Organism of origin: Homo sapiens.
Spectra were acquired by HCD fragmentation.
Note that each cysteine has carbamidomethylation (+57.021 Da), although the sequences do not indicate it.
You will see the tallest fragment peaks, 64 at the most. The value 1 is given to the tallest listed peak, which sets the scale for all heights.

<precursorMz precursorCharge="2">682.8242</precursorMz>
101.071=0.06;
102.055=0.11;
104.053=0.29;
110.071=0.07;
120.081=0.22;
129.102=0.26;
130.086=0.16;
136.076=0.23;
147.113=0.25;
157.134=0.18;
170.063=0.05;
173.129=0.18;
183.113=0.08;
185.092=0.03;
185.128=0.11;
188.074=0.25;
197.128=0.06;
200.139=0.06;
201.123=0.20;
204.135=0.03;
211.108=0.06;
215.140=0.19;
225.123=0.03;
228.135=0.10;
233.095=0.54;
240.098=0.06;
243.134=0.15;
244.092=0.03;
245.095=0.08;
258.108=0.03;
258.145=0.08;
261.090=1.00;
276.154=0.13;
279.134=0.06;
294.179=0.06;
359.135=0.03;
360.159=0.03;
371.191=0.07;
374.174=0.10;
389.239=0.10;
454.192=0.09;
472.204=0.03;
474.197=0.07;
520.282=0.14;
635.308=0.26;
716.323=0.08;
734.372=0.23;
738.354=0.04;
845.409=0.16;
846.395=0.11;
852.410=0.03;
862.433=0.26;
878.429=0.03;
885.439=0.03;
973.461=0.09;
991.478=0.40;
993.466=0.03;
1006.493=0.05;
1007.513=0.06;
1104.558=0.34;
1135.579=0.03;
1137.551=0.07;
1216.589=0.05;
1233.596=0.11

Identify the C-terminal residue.
K (lysine).

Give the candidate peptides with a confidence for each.
  MEIEQVDMLEK	99%

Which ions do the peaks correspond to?
  147.11 y1+
  276.15 y2+
  389.24 y3+
  520.28 y4+
  635.31 y5+
  734.37 y6+
  862.43 y7+
  991.48 y8+
  1104.56 y9+
  1233.60 y10+
  261.09 b2+
  374.17 b3+
  129.10 y1-H2O+
  130.09 y1-NH3+
  258.15 y2-H2O+
  845.41 y7-NH3+
  973.46 y8-H2O+
  1216.59 y10-NH3+
  233.10 a2+
  200.14 int. QV-CO
  215.14 int. EI-CO
  225.12 int. EI-H2O
  228.14 int. QV
  240.10 int. EQ-H2O
  243.13 int. EI
  258.11 int. EQ
  360.16 int. DML
  371.19 int. IEQ
  472.20 int. EQVD
  101.07 imm. Q
  102.06 imm. E
  104.05 imm. M